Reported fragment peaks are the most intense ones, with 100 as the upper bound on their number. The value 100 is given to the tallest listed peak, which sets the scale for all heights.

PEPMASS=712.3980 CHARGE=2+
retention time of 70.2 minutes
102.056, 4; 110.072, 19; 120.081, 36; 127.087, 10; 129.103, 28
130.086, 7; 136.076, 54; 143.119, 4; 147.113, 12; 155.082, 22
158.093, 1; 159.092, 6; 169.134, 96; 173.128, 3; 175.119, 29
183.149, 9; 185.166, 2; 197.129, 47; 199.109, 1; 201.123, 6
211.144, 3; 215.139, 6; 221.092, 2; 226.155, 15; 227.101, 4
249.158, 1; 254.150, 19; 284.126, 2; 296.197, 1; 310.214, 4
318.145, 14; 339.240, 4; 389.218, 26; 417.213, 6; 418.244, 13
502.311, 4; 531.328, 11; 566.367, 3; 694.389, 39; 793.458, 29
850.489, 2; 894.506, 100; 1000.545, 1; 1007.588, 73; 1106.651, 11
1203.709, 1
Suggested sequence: YGPVITVYLGSVR
Confidence: very high, 99%
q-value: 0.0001; Measured neutral mass: 1422.781 Da; Residues the ladder does not order: Y1-G2, G10-V12
Marked peaks:
  127.087 internal GP-CO
  136.076 immonium Y
  155.082 internal GP
  158.093 y1-NH3
  169.134 internal PV-CO
  173.128 internal TV-CO
  175.119 y1
  197.129 internal PV
  201.123 internal TV
  215.139 internal IT
  221.092 b2
  254.150 internal GPV
  310.214 internal PVI
  318.145 b3
  389.218 a4
  417.213 b4
  418.244 y4
  531.328 y5
  694.389 y6
  793.458 y7
  894.506 y8
  1007.588 y9
  1106.651 y10
  1203.709 y11

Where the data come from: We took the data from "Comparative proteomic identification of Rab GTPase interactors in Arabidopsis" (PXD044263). Species sampled: Arabidopsis thaliana. Recorded for this sample: strain: Col-0; material: roots; treatment: naphthyl acetic acid; dose: 5 µM; time: 3 days after treatment (17 days growth); medium: 0.3x Murashige and Skoog, 1% sucrose, liquid; extract: anti-GFP co-immunoprecipitation of crosslinked microsomes. The proteins were cleaved with trypsin. Note that the instrument was Q Exactive.